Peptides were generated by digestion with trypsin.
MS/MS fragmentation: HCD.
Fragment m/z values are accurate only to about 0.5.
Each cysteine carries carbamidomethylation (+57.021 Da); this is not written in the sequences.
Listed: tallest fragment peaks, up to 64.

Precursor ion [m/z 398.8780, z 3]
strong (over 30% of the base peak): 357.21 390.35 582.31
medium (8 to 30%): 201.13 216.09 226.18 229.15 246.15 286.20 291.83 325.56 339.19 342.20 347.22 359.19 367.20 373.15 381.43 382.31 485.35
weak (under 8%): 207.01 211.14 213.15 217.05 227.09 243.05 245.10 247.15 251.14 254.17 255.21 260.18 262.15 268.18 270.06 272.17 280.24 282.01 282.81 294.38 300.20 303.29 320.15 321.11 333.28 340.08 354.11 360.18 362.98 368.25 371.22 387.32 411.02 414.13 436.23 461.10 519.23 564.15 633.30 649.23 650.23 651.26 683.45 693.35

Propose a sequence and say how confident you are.
CLTGLYKPDK [99%]

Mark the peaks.
246.15 [a2]; 262.15 [y2]; 325.56 [y5^2]; 342.20 [y3-NH3]; 347.22 [a3]; 357.21 [b3-H2O]; 359.19 [y3]; 360.18 [y3 13C]

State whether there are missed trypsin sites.
Missed sites: 0.